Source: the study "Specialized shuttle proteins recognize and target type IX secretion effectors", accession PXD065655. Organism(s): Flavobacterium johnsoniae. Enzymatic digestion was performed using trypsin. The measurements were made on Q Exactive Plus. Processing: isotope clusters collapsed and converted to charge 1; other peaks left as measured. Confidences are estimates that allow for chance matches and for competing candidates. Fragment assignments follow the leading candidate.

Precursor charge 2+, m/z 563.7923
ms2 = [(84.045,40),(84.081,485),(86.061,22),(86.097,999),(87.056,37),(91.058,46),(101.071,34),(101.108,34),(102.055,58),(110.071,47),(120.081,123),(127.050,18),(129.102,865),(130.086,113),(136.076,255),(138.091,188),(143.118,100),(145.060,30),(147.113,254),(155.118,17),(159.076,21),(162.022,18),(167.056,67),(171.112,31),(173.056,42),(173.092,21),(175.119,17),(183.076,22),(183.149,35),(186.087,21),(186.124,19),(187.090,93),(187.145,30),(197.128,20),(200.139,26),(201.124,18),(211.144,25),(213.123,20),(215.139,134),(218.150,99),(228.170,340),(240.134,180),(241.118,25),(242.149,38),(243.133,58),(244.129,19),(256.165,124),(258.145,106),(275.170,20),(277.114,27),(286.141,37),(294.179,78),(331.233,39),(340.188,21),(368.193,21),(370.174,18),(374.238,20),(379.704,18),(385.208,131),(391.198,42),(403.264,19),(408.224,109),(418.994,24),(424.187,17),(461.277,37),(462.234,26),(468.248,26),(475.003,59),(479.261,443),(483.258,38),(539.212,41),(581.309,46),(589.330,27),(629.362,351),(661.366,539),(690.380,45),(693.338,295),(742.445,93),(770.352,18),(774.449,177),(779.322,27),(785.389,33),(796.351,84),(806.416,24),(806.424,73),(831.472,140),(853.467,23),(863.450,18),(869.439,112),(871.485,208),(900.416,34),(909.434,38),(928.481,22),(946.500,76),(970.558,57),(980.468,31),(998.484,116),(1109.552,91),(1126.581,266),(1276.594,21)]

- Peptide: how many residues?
  9 amino acid residues.

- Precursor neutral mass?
  The neutral mass is 1125.570 Da, from (m/z − 1.00728) × 2.

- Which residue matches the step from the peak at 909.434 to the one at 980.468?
  Gap 71.034: alanine (A), residue mass 71.037.

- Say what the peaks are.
  y1 +K at 147.113, y2 +A at 218.150, y3 +I at 331.233, y7 at 869.439, y8 +E at 998.484, b2 +KE at 258.145, b6 at 796.351, b7 +I at 909.434, b8 +A at 980.468, y1-H2O at 129.102, y1-NH3 at 130.086, y2-H2O at 200.139, y2-NH3 at 201.124, y5-H2O at 589.330, b2-H2O at 240.134, b2-NH3 at 241.118, b6-NH3 at 779.322, a1 at 101.108, prec at 1126.581, internal FFE at 424.187, internal EDFF at 539.212, imm(E-H2O) at 84.045, imm(K-NH3) at 84.081, imm(L/I) at 86.097, imm(E) at 102.055, imm(F) at 120.081

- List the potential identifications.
  * KEDFFEIAK - 98%